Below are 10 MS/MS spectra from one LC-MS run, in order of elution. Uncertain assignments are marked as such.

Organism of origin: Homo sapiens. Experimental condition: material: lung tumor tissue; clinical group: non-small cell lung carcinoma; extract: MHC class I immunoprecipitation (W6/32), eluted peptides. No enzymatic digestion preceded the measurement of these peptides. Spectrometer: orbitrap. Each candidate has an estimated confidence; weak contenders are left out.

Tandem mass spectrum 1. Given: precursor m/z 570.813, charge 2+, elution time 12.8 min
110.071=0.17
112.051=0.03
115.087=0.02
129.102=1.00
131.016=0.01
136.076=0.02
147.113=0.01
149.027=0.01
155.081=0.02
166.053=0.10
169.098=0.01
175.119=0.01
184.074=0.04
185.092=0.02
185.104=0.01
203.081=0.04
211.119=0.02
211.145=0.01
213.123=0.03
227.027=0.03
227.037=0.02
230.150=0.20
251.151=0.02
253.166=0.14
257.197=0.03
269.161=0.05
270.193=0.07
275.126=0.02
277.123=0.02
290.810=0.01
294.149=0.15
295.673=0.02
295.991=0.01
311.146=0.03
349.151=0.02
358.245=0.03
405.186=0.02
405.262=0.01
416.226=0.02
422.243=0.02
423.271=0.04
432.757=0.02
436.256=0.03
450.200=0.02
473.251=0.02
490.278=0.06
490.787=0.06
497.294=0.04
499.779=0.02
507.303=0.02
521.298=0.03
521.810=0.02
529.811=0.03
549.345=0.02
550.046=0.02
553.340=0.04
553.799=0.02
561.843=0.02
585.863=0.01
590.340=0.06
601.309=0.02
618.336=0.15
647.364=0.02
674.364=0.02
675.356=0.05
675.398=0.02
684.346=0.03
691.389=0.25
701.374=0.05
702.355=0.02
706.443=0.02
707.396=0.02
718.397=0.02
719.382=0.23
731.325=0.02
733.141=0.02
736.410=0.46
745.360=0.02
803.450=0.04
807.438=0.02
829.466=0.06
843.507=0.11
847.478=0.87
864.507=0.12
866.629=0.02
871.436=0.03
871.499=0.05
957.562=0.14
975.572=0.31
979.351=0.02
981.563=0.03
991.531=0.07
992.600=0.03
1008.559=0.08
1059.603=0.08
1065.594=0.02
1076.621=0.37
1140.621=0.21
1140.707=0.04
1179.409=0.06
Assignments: {"Imm-Y": 136.076, "y1": 166.053, "y2-CH4SO": 230.150, "b2-NH3": 253.166, "b2": 270.193, "y2-NH3": 277.123, "y2": 294.149, "int YGQ": 349.151, "y3-CH4SO": 358.245, "a3": 405.262, "b3-NH3": 416.226, "y3": 422.243, "int YGQT": 450.200, "b4-NH3": 473.251, "b4": 490.278, "a5": 590.340, "b5-NH3": 601.309, "b5": 618.336, "a6": 691.389, "b6-H2O": 701.374, "b6-NH3": 702.355, "b6": 719.382, "y7-CH4SO": 807.438, "b7-H2O": 829.466, "b7": 847.478, "y7": 871.436, "b8-H2O": 957.562, "b8": 975.572, "p": 1140.621}
Assignment: IRYGQTKKM[+15.9949]
ID confidence: almost certain, 99%
Not ruled out: none
Backbone bonds with an ion: 6 of 8; Source protein: Serine--tRNA ligase, cytoplasmic (SARS1, P49591); Protein positions: 408-416

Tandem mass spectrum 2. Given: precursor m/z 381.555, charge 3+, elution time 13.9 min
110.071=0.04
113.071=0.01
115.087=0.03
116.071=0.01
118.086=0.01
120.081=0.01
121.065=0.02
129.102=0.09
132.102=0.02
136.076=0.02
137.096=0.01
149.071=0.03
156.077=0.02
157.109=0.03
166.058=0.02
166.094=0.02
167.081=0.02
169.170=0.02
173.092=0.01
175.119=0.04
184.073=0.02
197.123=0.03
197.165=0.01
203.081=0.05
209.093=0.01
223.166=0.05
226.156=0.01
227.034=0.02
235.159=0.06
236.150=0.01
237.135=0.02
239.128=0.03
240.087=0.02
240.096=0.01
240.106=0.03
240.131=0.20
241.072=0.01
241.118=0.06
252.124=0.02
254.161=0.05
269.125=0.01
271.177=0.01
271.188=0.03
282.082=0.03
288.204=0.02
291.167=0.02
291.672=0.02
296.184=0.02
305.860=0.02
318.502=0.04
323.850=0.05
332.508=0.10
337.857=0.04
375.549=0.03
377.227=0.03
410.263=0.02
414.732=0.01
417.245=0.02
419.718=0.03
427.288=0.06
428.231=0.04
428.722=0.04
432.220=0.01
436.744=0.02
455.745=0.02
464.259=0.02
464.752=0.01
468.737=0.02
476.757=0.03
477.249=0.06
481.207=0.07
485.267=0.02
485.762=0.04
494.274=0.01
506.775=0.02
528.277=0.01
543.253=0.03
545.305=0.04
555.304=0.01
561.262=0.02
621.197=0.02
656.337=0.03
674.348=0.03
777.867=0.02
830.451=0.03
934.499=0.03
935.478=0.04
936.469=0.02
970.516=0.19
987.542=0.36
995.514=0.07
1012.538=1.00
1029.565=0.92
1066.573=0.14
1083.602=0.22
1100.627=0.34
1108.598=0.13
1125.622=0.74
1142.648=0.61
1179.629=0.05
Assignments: {"y1": 132.102, "b2++": 157.109, "b3-H2O++": 226.156, "b3++": 235.159, "y2-NH3": 271.177, "y2": 288.204, "b4-NH3++": 291.167, "b2-NH3": 296.184, "p-H2O+++": 375.549, "y3": 417.245, "b6-NH3++": 419.718, "b6++": 428.231, "y7-NH3++": 485.267, "y4-NH3": 528.277, "y4": 545.305, "y5-H2O": 656.337, "y5": 674.348, "y6": 830.451, "p": 1142.648}
Assignment: RRREQERI
ID confidence: about even, 55%
Not ruled out: RRREQERL [less likely, 35%]

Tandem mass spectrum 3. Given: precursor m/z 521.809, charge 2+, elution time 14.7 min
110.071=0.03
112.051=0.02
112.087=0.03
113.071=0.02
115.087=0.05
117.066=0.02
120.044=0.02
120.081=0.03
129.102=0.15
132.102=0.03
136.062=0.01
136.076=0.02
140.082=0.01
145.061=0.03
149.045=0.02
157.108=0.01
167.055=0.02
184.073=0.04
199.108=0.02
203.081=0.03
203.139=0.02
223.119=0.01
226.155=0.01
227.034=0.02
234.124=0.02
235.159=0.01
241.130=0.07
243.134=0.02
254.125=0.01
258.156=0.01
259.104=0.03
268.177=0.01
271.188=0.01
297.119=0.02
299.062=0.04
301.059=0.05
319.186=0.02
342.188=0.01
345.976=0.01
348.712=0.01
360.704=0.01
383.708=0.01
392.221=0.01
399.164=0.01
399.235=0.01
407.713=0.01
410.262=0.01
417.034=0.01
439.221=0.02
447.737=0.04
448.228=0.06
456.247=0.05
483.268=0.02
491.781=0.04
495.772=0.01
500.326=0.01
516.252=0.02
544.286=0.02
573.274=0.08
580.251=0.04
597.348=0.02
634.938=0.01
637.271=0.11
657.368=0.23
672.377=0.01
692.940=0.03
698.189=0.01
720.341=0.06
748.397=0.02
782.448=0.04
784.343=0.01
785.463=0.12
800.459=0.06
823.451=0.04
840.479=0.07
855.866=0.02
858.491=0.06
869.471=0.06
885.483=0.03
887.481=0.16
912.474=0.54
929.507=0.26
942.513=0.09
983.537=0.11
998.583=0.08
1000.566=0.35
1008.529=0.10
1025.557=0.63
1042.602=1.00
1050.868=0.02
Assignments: {"Imm-R-NH3": 112.087, "y1": 132.102, "y2": 203.139, "b2-NH3": 241.130, "b2": 258.156, "b5": 597.348, "y6": 657.368, "y7": 785.463, "b7-NH3": 823.451, "b7": 840.479}
Assignment: TRKPNSRAL
ID confidence: highly likely, 90%
Not ruled out: none
Backbone bonds with an ion: 5 of 8; Source protein: A disintegrin and metalloproteinase with thrombospondin motifs 12 (ADAMTS12, P58397); Protein positions: 982-990

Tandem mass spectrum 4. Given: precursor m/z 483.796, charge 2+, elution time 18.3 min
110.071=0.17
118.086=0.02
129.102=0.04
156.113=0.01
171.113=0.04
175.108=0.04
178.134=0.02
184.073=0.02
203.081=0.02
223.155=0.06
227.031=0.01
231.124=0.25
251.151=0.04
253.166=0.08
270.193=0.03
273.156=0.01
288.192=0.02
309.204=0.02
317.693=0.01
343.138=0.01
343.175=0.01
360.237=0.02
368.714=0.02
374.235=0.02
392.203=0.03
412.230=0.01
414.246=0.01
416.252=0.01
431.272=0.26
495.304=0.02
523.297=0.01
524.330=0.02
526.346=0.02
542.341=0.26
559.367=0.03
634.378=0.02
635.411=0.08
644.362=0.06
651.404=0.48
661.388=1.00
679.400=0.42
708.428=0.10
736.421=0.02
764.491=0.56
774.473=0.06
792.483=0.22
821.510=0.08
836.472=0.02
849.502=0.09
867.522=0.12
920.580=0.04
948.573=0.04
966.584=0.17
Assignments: {"Imm-H": 110.071, "y1": 118.086, "int IG": 171.113, "y2": 175.108, "int HI-CO": 223.155, "int HI": 251.151, "b2-NH3": 253.166, "b2": 270.193, "int SGK": 273.156, "y3": 288.192, "b4": 414.246, "b8-H2O++": 416.252, "b5-H2O": 524.330, "b5": 542.341, "a6": 651.404, "b6-H2O": 661.388, "b6": 679.400, "a7": 764.491, "b7-H2O": 774.473, "b7": 792.483, "a8": 821.510, "y8-NH3": 836.472, "b8": 849.502, "p": 966.584}
Assignment: IRSGKHIGV
ID confidence: almost certain, 99%
Not ruled out: none
Backbone bonds with an ion: 6 of 8; Source protein: Heterogeneous nuclear ribonucleoprotein Q (SYNCRIP, O60506); Protein positions: 228-236

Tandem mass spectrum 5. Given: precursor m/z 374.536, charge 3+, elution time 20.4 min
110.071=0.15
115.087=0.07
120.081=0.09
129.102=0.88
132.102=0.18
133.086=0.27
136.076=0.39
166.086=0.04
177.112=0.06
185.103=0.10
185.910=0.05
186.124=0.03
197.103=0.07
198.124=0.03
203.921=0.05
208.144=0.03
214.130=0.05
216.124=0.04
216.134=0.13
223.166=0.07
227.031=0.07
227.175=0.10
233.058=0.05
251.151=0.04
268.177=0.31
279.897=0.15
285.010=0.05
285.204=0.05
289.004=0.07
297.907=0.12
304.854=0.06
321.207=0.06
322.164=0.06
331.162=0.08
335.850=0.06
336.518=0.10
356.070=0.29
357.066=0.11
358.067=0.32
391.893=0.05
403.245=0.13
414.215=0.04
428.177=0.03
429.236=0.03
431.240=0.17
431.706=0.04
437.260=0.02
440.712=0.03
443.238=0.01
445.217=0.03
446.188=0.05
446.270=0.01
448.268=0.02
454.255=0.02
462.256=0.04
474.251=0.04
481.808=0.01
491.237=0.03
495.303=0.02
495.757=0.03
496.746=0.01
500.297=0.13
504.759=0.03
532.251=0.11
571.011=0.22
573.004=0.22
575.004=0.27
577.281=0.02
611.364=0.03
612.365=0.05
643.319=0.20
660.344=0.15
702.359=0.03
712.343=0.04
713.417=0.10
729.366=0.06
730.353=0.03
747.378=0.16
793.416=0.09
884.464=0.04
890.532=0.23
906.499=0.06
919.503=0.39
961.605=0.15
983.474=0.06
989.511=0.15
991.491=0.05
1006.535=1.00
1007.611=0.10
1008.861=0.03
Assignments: {"y1": 132.102, "Imm-Y": 136.076, "b3-NH3++": 216.124, "b2-NH3": 268.177, "b2": 285.204, "b5-NH3++": 322.164, "b7-H2O++": 429.236, "b3-NH3": 431.240, "b3": 448.268, "y4": 462.256, "b8++": 495.757, "y5": 577.281, "b5-NH3": 643.319, "b5": 660.344, "b6-H2O": 729.366, "b6-NH3": 730.353, "b6": 747.378}
Assignment: KRYPDSKDL
ID confidence: almost certain, 99%
Not ruled out: none
Backbone bonds with an ion: 6 of 8; Source protein: Dual specificity tyrosine-phosphorylation-regulated kinase 4 (DYRK4, Q9NR20); Protein positions: 354-362

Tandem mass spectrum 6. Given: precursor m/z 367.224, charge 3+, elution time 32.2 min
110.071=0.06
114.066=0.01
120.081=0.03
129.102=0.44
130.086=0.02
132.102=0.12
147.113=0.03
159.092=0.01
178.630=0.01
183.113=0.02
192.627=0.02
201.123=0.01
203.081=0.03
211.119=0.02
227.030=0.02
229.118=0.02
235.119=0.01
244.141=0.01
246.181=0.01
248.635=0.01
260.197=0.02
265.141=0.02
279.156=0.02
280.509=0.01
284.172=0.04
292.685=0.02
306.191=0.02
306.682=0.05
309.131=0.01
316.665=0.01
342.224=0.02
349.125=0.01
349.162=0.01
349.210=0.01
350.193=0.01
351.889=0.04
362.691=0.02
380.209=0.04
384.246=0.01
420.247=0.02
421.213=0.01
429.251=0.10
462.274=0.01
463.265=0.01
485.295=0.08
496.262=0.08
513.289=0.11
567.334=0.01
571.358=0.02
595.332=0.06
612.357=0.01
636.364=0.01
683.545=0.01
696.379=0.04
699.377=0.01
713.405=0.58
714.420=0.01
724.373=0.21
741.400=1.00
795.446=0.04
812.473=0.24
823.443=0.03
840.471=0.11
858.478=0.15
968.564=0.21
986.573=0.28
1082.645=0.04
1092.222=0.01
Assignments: {"y1": 132.102, "b3++": 192.627, "int EV-CO": 201.123, "b2-NH3": 211.119, "int EV": 229.118, "b4-NH3++": 248.635, "y2": 260.197, "b5++": 306.682, "b6-NH3++": 362.691, "b3": 384.246, "a4": 485.295, "b4-NH3": 496.262, "b4": 513.289, "b5-NH3": 595.332, "b5": 612.357, "a6": 713.405, "b6-NH3": 724.373, "b6": 741.400, "a7": 812.473, "b7-NH3": 823.443, "b7": 840.471, "b8": 968.564}
Assignment: ARREVEVKL
ID confidence: almost certain, 99%
Not ruled out: none
Backbone bonds with an ion: 6 of 8; Source protein: Delta(14)-sterol reductase LBR (LBR, Q14739); Protein positions: 109-117

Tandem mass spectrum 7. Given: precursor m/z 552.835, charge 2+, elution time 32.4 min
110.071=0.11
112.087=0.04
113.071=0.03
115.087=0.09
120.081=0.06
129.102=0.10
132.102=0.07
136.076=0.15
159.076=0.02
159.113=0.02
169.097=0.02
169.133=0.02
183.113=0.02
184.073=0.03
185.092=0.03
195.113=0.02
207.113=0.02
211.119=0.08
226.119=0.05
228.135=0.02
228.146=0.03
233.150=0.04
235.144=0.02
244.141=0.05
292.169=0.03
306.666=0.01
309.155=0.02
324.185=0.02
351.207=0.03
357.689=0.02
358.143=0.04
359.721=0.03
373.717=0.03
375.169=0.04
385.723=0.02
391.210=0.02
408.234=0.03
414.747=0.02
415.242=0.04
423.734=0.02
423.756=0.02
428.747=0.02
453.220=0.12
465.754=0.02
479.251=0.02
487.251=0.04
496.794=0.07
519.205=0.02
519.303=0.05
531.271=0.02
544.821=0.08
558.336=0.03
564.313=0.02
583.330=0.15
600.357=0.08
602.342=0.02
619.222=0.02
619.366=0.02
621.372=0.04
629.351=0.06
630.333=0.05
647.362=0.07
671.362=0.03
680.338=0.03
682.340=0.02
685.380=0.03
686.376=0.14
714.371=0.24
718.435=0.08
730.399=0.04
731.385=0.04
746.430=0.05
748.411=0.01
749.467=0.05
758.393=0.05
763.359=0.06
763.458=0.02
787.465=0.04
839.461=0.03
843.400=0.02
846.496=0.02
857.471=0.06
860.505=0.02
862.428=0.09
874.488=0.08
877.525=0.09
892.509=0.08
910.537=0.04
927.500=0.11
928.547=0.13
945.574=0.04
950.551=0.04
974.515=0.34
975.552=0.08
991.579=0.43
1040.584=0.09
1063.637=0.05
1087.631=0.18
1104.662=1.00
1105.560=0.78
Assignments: {"Imm-R-NH3": 112.087, "Imm-F": 120.081, "y1": 132.102, "b2-NH3": 211.119, "b2": 228.146, "b6-NH3++": 385.723, "b7-H2O++": 428.747, "y5": 621.372, "y6": 749.467, "b6": 787.465, "b7-NH3": 857.471, "y7-NH3": 860.505, "y7": 877.525, "p": 1104.662}
Assignment: ARQKFRSVL
ID confidence: highly likely, 90%
Not ruled out: none
Backbone bonds with an ion: 5 of 8; Source protein: SH3 domain-binding protein 5 (SH3BP5, O60239); Protein positions: 69-77
Further peaks fit a co-eluting peptide: SRVTRMPQM (2+, m/z 553.28): b2 244.141, y3 375.169, b5 600.357, y6 763.359, y7 862.428

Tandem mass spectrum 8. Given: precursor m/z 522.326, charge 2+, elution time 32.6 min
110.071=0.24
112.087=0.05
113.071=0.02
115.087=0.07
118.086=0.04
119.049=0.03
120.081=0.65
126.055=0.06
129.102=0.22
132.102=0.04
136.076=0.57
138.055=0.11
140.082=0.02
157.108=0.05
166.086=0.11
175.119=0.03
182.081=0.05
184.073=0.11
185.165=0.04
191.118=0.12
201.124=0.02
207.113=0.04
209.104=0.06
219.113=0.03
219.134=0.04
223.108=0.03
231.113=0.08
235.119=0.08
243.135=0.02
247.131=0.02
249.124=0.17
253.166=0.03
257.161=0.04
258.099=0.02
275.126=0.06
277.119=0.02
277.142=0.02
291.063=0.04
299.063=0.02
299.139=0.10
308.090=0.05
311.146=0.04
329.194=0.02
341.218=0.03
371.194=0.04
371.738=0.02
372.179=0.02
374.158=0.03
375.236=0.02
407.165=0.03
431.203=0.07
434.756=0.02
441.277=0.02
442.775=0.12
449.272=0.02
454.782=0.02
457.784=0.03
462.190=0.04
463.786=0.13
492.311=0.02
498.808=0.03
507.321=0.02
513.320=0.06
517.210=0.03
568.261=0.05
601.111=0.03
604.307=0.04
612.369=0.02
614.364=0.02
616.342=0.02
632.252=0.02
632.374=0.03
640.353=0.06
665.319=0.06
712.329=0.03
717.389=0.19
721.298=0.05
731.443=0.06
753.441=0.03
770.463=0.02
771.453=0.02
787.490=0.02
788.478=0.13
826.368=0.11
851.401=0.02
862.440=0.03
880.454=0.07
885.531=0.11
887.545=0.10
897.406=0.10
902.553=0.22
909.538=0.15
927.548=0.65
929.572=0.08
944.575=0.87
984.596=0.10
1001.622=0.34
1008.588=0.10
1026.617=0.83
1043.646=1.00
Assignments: {"Imm-R-NH3": 112.087, "y1": 118.086, "y2-NH3": 257.161, "b6++": 329.194, "b8-H2O++": 454.782, "b8++": 463.786, "p-H2O++": 513.320, "b6-NH3": 640.353, "y7": 731.443, "b7-NH3": 753.441, "b7": 770.463, "y8": 887.545, "b8-NH3": 909.538, "p": 1043.646}
Assignment: RRSSIGLRV
ID confidence: highly likely, 90%
Not ruled out: none
Backbone bonds with an ion: 5 of 8; Source protein: Cell division cycle-associated 7-like protein (CDCA7L, Q96GN5); Protein positions: 136-144

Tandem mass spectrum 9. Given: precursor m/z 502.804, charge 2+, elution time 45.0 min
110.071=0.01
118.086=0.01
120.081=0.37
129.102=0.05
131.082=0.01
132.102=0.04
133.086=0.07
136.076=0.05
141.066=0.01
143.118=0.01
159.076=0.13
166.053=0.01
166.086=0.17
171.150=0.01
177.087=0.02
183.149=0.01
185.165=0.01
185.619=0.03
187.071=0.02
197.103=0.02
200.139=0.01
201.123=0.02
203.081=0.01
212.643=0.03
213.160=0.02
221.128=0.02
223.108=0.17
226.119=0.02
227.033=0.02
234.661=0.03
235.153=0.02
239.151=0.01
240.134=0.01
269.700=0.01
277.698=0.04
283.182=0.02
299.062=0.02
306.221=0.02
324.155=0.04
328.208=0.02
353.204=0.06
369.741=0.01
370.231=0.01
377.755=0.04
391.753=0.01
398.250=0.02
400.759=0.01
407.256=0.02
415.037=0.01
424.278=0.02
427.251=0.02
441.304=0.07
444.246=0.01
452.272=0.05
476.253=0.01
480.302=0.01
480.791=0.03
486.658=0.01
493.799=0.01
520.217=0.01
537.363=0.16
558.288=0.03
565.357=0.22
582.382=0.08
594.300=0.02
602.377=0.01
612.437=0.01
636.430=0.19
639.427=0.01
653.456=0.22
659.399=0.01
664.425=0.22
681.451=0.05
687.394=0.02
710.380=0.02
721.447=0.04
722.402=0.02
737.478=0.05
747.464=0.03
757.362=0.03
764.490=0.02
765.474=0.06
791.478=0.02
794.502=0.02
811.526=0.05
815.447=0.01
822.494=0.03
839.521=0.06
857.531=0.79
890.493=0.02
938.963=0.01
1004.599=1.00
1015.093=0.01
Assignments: {"Imm-F": 120.081, "y1": 166.086, "b2-NH3": 197.103, "y2": 223.108, "b4++": 235.153, "b5-NH3++": 283.182, "y3": 324.155, "b3-NH3": 353.204, "b3": 370.231, "b7++": 391.753, "b4-NH3": 452.272, "p-H2O++": 493.799, "b5-NH3": 565.357, "b5": 582.382, "a6": 653.456, "b6-NH3": 664.425, "b6": 681.451, "b7-H2O": 764.490, "b7-NH3": 765.474, "y7": 791.478, "a8": 811.526, "b8-NH3": 822.494, "b8": 839.521, "p": 1004.599}
Assignment: GRRVLVTGF
ID confidence: almost certain, 99%
Not ruled out: none
Backbone bonds with an ion: 7 of 8; Source protein: Interferon-induced 35 kDa protein (IFI35, P80217); Protein positions: 132-140

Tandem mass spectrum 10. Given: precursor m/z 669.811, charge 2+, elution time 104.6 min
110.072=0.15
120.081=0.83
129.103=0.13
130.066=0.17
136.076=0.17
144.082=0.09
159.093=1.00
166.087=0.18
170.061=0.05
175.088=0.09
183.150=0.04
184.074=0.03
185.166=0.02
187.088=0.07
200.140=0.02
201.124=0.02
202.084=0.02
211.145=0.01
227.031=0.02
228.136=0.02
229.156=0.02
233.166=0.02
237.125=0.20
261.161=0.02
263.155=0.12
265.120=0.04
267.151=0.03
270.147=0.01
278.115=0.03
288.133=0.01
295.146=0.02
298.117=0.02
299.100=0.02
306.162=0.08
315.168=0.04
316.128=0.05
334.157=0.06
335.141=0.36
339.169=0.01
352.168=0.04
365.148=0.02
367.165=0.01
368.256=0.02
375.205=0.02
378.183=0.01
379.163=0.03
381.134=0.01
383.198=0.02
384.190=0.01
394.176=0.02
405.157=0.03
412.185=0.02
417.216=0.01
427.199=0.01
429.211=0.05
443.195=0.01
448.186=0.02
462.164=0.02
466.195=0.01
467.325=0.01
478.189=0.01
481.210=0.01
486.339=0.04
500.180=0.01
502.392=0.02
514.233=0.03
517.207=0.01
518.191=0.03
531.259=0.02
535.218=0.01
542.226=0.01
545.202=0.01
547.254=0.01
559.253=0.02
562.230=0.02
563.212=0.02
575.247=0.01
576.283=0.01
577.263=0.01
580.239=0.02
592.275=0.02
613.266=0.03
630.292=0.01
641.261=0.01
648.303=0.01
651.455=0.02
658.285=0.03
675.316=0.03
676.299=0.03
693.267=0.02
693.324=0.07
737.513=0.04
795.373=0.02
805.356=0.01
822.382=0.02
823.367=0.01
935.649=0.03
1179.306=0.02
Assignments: {"Imm-F": 120.081, "Imm-Y": 136.076, "Imm-W": 159.093, "y1": 166.087, "int NS-H2O": 184.074, "int NL-CO": 200.140, "int NS": 202.084, "int NL": 228.136, "int LF-CO": 233.166, "a2": 237.125, "int LF": 261.161, "b2": 265.120, "int FF-CO": 267.151, "int YN": 278.115, "int FF": 295.146, "int NSN-H2O": 298.117, "int SNL": 315.168, "int NSN": 316.128, "y2-H2O": 334.157, "y2": 352.168, "int YNS": 365.148, "int NLF": 375.205, "b3": 379.163, "int NSNL": 429.211, "b4-H2O": 448.186, "b4": 466.195, "b5-H2O": 562.230, "b5-NH3": 563.212, "b5": 580.239, "b6-H2O": 675.316, "b6-NH3": 676.299, "b6": 693.324, "b7-H2O": 822.382, "b7-NH3": 823.367}
Assignment: TYNSNLFFWF
ID confidence: almost certain, 99%
Not ruled out: none
Backbone bonds with an ion: 7 of 9; Source protein: Probable serine carboxypeptidase CPVL (CPVL, Q9H3G5); Protein positions: 83-92